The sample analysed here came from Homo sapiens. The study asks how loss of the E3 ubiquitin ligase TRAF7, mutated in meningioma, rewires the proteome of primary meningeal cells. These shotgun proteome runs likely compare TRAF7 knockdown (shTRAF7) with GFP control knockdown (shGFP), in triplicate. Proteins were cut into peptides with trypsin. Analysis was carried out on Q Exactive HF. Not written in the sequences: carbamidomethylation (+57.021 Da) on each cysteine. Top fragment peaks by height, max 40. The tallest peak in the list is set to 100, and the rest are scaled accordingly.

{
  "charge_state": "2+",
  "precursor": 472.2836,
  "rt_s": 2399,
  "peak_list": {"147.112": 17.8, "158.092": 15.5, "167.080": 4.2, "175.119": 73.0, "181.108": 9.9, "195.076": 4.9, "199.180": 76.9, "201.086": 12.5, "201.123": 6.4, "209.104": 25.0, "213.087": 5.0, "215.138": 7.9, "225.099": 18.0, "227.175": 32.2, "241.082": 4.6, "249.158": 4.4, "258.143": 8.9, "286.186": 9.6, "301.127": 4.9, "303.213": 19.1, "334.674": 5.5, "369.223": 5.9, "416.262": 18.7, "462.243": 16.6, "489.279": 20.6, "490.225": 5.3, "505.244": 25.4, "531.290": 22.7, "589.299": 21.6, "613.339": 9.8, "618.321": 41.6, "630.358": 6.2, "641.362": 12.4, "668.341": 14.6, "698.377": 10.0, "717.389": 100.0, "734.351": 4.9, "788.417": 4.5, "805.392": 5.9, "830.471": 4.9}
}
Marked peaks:
mz,ion
147.112,y1
303.213,y2
489.279,y4
618.321,y5
717.389,y6
830.471,y7
227.175,b2
286.186,y2-NH3
199.180,a2
201.086,internal-EA
Putative IDs: {"IIVEADRK": 0.99}
Formula: C41H74N12O13
Mass error: +3.0 ppm
Backbone bonds with an ion: 6 of 7
Source protein: DNA-directed RNA polymerase III subunit RPC2 (POLR3B, Q9NW08)
Taxon: Homo sapiens
Neutral mass: 942.553 Da